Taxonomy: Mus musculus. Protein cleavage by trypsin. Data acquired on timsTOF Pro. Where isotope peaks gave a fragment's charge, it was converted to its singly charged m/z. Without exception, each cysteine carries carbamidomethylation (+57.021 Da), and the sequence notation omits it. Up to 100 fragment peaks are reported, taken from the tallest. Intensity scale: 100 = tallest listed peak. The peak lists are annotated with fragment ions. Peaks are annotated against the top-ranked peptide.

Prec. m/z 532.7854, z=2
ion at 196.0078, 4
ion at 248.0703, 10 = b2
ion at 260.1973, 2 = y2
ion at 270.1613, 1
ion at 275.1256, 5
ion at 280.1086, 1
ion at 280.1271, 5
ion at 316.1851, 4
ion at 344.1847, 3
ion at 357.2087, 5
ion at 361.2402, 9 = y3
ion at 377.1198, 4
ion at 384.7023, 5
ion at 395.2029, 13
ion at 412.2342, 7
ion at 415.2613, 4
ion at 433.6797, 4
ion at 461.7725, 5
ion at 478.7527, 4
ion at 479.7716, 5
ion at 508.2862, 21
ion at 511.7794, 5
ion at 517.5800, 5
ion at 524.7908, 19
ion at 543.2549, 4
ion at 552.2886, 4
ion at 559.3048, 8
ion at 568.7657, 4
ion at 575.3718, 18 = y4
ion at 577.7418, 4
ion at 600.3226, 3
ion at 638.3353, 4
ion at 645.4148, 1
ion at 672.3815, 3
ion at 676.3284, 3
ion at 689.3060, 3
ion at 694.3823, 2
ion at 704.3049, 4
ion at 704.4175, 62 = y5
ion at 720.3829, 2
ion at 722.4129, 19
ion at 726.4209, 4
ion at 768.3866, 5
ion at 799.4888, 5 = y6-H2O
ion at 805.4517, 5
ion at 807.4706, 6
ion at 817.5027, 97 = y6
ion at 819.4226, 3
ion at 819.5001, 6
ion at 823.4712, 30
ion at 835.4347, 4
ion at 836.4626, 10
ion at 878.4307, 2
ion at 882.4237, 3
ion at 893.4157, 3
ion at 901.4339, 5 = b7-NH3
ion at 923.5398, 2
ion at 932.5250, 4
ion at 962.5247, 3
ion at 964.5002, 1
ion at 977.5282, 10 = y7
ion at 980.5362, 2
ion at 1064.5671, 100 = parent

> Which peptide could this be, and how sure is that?
SCLEK(hib)TLK
Probability correct: 0.90

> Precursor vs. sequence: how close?
Expected m/z 532.7864; deviation -2.0 ppm.